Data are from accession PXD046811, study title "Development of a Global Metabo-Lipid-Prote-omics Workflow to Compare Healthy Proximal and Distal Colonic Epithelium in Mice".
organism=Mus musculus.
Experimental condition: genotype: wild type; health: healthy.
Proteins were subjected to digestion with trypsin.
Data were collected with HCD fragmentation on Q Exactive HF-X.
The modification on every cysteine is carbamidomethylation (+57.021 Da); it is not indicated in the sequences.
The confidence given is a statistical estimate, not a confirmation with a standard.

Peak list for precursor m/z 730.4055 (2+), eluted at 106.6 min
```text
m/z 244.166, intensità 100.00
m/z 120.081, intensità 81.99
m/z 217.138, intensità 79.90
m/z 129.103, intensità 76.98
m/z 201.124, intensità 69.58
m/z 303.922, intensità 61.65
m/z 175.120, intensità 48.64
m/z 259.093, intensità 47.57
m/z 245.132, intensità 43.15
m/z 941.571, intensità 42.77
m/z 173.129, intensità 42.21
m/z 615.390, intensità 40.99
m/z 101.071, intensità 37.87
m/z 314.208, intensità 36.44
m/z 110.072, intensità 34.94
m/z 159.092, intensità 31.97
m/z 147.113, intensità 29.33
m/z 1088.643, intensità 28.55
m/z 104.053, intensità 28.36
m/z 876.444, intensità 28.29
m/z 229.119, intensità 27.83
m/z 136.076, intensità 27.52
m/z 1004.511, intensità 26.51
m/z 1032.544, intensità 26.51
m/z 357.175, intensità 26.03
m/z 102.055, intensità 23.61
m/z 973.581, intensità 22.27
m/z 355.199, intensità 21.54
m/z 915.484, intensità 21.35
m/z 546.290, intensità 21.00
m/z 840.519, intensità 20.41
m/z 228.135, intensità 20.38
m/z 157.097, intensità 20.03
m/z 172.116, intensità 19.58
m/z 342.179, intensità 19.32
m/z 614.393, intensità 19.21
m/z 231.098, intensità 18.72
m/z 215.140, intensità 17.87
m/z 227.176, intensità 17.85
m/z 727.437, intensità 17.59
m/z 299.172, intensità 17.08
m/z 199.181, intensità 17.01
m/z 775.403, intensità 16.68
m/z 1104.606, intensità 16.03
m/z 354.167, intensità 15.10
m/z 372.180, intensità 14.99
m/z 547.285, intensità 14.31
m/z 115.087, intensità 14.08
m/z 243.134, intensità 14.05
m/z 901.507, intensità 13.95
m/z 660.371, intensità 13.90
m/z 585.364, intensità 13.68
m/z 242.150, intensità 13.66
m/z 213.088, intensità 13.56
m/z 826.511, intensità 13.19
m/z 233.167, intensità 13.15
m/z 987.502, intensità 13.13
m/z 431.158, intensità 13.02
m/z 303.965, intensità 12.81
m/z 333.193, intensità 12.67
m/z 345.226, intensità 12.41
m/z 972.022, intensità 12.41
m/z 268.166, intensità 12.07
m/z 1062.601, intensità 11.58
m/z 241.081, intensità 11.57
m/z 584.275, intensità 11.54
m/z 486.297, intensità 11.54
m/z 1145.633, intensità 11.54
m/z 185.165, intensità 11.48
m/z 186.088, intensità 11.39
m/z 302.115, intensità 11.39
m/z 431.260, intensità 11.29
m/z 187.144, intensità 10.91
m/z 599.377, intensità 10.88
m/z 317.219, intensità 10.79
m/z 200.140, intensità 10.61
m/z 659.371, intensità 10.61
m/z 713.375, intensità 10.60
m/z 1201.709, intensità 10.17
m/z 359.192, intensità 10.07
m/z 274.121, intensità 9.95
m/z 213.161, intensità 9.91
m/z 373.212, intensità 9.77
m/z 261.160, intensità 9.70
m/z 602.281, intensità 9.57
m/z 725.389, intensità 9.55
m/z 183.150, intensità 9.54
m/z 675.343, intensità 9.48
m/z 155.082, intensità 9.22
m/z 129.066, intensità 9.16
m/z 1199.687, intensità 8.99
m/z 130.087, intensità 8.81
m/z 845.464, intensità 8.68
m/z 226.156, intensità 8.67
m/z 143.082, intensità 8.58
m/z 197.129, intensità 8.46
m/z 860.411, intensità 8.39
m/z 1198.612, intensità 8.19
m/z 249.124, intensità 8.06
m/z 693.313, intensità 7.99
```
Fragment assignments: [(147.113, "y1 +K"), (244.166, "y2 +P"), (373.212, "y3 +E"), (486.297, "y4 +I"), (599.377, "y5 +L"), (727.437, "y6 +Q"), (840.519, "y7 +L"), (941.571, "y8 +T"), (1088.643, "y9 +F"), (1201.709, "y10 +L"), (259.093, "b2 +EE"), (372.180, "b3 +L"), (129.103, "y1-H2O"), (130.087, "y1-NH3"), (226.156, "y2-H2O"), (355.199, "y3-H2O"), (241.081, "b2-H2O"), (354.167, "b3-H2O"), (602.281, "b5-H2O"), (102.055, "a1"), (231.098, "a2"), (101.071, "Imm-Q"), (120.081, "Imm-F")]
Peptide candidates:
1) EELFTLQLIEPK 99%
PTMs: none
Theoretical neutral mass: 1458.7970 Da
Precursor mass error: -0.4 ppm
Explained intensity: 31%
Bond coverage: 10 of 11
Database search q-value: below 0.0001
Observed mass: 1458.796 Da
Order not shown by the fragments: none